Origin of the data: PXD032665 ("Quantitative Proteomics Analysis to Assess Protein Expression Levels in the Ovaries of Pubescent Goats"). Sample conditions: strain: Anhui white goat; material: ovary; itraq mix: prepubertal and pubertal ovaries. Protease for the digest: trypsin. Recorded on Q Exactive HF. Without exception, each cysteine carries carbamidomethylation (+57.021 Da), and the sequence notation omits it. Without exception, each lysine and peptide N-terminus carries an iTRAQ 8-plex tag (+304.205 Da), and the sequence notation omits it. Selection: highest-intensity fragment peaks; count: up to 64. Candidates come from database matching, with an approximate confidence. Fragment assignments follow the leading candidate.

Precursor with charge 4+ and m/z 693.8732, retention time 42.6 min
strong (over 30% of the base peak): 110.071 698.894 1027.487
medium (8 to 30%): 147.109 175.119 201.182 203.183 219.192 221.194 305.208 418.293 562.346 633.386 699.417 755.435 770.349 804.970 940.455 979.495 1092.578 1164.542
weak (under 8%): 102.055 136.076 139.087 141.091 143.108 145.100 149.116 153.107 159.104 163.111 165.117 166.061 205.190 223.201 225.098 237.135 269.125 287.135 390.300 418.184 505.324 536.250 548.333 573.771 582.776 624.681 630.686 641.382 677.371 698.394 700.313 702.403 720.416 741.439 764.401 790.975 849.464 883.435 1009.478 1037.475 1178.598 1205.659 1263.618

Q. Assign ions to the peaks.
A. 175.12: y1+ +R, 536.25: y4+ +TME, 770.35: y6+ +AY, 883.44: y7+ +L, 940.46: y8+ +G, 1027.49: y9+ +S, 1164.54: y10+ +H, 582.78: y10++, 1263.62: y11+ +V, 418.29: b1+ +I, 505.32: b2+ +S, 562.35: b3+ +G, 633.39: b4+ +A, 720.42: b5+ +S, 849.46: b6+ +E, 641.38: b7++ +K, 698.89: b8++ +D, 755.44: b9++ +I, 804.97: b10++ +V, 630.69: b13+++ +HSG, 287.14: y2-NH3+, 1009.48: y9-H2O+, 573.77: y10-H2O++, 702.40: b5-H2O+, 390.30: a1+, 225.10: HS internal, 237.14: VH internal, 548.33: KD internal, 677.37: EKD internal, 102.06: E immonium, 110.07: H immonium, 136.08: Y immonium

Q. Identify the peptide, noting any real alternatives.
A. ISGASEKDIVHSGLAYTMER
Estimated probability: 0.99
Next best: n/a